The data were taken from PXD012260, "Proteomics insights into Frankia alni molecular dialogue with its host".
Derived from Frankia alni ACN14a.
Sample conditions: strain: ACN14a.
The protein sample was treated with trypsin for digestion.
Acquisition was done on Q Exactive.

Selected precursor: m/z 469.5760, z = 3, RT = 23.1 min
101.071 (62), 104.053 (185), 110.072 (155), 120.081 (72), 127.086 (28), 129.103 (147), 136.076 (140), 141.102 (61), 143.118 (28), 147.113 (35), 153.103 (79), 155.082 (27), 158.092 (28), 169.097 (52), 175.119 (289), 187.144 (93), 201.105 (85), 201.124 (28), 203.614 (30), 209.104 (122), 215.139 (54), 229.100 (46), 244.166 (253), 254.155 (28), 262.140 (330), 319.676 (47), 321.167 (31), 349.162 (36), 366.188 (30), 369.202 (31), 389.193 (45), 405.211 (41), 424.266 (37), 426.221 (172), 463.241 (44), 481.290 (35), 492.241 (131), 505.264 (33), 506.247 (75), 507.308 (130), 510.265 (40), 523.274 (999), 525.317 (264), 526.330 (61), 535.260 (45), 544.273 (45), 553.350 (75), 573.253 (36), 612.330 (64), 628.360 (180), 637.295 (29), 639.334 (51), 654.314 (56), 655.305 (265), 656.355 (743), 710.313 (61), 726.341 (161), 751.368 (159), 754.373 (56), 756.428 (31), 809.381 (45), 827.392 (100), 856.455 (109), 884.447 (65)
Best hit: RPAVTMPMPGGHR [99%]
Precursor mass error: -0.7 ppm | Bond coverage: 8 of 12 | Source protein: 3-(3-hydroxy-phenyl)propionate hydroxylase, FAD/NAD(P)-binding (FRAAL2325, Q0RNB5) | Taxon: Frankia alni | Precursor neutral mass: 1405.706 Da | Residues whose order the peaks leave open: R1-V4, G11-H12
Assigned peaks:
101.071 62 ?
104.053 185 imm M
110.072 155 imm H
120.081 72 ?
127.086 28 internal-PG-CO
129.103 147 ?
136.076 140 ?
141.102 61 internal-PA-CO
143.118 28 ?
147.113 35 ?
153.103 79 ?
155.082 27 internal-PG
158.092 28 y1-NH3
169.097 52 internal-PA
175.119 289 y1
187.144 93 ?
201.105 85 internal-MP-CO
201.124 28 internal-VT
203.614 30 ?
209.104 122 ?
215.139 54 ?
229.100 46 internal-MP
244.166 253 ?
254.155 28 b5-H2O++
262.140 330 y5++
319.676 47 b6-H2O++
321.167 31 ?
349.162 36 internal-PGGH
366.188 30 ?
369.202 31 y3
389.193 45 ?
405.211 41 ?
424.266 37 b4
426.221 172 y4
463.241 44 ?
481.290 35 ?
492.241 131 ?
505.264 33 ?
506.247 75 y5-NH3
507.308 130 b5-H2O
510.265 40 ?
523.274 999 y5
525.317 264 b5
526.330 61 ?
535.260 45 ?
544.273 45 ?
553.350 75 ?
573.253 36 ?
612.330 64 ?
628.360 180 a6
637.295 29 ?
639.334 51 b6-NH3
654.314 56 y6
655.305 265 ?
656.355 743 b6
710.313 61 ?
726.341 161 ?
751.368 159 y7
754.373 56 ?
756.428 31 ?
809.381 45 ?
827.392 100 ?
856.455 109 a8
884.447 65 b8